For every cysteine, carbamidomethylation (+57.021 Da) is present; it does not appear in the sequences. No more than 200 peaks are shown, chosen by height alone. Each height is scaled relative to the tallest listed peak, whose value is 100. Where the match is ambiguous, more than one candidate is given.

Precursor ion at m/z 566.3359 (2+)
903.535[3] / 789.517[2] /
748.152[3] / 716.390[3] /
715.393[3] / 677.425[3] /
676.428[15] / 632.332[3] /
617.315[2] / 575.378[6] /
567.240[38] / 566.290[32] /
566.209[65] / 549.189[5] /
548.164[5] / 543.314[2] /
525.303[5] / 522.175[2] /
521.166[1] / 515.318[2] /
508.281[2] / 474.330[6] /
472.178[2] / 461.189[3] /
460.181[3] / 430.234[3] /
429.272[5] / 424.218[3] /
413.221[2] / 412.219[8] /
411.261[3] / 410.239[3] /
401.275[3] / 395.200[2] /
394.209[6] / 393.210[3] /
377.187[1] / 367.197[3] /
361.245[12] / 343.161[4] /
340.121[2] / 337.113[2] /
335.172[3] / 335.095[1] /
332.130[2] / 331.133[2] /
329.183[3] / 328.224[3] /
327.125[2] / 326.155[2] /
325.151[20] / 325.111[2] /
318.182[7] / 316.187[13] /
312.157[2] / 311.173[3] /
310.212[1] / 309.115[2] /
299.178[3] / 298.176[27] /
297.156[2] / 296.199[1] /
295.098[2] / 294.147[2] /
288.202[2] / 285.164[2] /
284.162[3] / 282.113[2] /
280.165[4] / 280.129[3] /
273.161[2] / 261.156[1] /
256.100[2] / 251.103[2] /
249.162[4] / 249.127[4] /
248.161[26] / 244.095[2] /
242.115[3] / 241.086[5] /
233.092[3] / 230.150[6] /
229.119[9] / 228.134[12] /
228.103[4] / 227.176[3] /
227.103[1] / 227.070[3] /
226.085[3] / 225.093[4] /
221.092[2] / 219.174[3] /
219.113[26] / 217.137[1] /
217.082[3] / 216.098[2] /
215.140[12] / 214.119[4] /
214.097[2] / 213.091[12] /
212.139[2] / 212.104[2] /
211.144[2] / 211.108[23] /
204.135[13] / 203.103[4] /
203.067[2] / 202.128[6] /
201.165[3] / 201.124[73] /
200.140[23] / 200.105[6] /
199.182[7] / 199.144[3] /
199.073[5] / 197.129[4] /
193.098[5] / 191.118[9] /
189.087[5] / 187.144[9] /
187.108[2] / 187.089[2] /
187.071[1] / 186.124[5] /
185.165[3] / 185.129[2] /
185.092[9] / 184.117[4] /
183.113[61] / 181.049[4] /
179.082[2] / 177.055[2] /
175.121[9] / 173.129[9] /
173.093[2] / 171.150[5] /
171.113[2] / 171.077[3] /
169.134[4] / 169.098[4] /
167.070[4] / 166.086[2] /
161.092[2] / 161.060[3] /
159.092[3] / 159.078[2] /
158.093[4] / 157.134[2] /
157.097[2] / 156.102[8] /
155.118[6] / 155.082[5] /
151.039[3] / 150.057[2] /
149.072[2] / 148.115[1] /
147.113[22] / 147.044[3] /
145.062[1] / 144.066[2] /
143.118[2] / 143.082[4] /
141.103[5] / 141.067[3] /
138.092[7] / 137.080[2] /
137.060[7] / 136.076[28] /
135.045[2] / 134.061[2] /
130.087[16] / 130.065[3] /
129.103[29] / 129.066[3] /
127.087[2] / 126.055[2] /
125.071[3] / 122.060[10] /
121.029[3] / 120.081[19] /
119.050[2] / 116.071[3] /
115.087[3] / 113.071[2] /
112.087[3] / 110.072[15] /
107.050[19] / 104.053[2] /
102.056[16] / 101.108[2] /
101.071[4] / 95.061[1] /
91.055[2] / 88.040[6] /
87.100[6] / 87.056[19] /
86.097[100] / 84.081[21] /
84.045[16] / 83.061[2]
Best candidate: EVNITTLITK, very strong, 99%
Mods: none | Theoretical neutral mass: 1130.6547 Da | Precursor error: +2.3 ppm | Matched intensity: 38% | Source protein: ATP-dependent helicase FUN30 (FUN30, P31380) | Species: Saccharomyces cerevisiae
Fragment ions: immonium L/I = 86.097 | a2 = 201.124 | y1-H2O = 129.103 | internal ITT-H2O = 298.176 | y2 = 248.161 | b2-H2O = 211.108 | y1 = 147.113 | immonium K-NH3 = 84.081 | b3-H2O = 325.151 | immonium N = 87.056 | immonium E-H2O = 84.045 | a1 = 102.056 | y1-NH3 = 130.087 | y6 = 676.428 | internal ITT = 316.187 | y3 = 361.245 | b2 = 229.119 | immonium L/I iso1 = 87.100 | y5 = 575.378 | y4 = 474.330 | a2 iso1 = 202.128 | y2-H2O = 230.150 | internal ITTL = 429.272 | b3 = 343.161 | y2 iso1 = 249.162 | internal NITT = 430.234 | internal TLI = 328.224 | internal ITT-H2O iso1 = 299.178 | internal NIT = 329.183 | internal NIT-H2O = 311.173 | immonium K = 101.108 | y7 = 789.517 | b3-H2O iso1 = 326.155 | y1 iso1 = 148.115 | internal TLI-H2O = 310.212

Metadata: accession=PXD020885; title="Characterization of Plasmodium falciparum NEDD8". Organism of origin: Saccharomyces cerevisiae. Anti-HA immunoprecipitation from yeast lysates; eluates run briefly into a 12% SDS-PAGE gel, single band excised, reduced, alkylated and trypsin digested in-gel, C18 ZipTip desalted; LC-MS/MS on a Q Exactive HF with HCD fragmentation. Recorded for this sample: strain: BY4741; material: anti-HA immunoprecipitate of cell lysate; genotype: rub1 deletion expressing HA-tagged P. falciparum NEDD8; treatment: anti-HA immunoprecipitation; medium: YPD; extract: in-gel tryptic digest. Proteins were cut into peptides with trypsin. Note that the data were acquired on Q Exactive HF with HCD fragmentation.